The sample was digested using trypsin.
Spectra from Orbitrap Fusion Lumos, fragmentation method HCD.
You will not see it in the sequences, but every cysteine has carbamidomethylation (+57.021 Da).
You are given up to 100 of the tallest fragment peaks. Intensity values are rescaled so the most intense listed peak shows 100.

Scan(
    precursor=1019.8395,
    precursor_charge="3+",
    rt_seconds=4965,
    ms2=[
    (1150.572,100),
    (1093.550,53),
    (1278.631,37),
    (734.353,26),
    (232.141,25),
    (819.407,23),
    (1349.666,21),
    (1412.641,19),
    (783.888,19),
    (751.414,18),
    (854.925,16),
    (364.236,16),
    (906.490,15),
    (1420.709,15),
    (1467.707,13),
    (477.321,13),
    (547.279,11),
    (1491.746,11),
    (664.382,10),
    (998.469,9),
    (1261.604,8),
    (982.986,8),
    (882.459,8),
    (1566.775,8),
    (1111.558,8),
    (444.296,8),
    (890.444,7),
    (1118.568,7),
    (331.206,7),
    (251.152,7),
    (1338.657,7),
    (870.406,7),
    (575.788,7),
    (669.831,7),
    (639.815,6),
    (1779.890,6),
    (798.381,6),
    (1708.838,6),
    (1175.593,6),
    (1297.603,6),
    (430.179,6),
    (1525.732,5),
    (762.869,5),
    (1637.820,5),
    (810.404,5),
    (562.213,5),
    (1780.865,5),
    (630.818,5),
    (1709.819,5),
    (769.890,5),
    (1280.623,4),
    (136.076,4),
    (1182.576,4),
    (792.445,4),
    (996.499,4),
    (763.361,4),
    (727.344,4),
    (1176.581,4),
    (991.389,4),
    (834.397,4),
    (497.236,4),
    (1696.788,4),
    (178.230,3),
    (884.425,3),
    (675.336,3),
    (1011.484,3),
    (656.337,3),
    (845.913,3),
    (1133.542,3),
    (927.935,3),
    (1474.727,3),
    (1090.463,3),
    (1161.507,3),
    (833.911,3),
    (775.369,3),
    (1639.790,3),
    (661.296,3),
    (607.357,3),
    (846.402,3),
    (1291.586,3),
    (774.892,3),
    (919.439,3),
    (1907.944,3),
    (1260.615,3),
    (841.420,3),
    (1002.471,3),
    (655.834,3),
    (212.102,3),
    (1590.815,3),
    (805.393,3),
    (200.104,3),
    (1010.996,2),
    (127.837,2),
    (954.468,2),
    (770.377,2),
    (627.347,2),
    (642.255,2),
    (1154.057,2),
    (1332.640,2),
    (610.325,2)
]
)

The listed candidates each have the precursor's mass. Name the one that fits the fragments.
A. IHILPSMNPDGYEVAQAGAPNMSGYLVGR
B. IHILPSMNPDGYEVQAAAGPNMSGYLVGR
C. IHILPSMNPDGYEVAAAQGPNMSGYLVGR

C.

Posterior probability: 99%
Ion assignments: 232.141: y2; 331.206: y3; 444.296: y4; 607.357: y5; 664.382: y6; 751.414: y7; 882.459: y8; 996.499: y9; 1093.550: y10; 547.279: y10++; 1150.572: y11; 575.788: y11++; 1278.631: y12; 639.815: y12++; 1349.666: y13; 675.336: y13++; 1420.709: y14; 1491.746: y15; 1590.815: y16; 1133.542: y22++; 251.152: b2; 364.236: b3; 477.321: b4; 792.445: b7; 906.490: b8; 1118.568: b10; 1175.593: b11; 1338.657: b12; 669.831: b12++; 1467.707: b13; 734.353: b13++; 1566.775: b14; 783.888: b14++; 1637.820: b15; 819.407: b15++; 1708.838: b16; 854.925: b16++; 1779.890: b17; 890.444: b17++; 1907.944: b18; 954.468: b18++; 982.986: b19++; 1154.057: b22++; 1260.615: y12-H2O; 1261.604: y12-NH3; 630.818: y12-H2O++; 1332.640: y13-NH3; 1474.727: y15-NH3; 774.892: b14-H2O++; 775.369: b14-NH3++; 810.404: b15-H2O++; 845.913: b16-H2O++; 200.104: AQ internal; 212.102: NP internal; 430.179: PSMN internal; 562.213: PDGYE internal; 642.255: PSMNPD internal; 136.076: imm. Y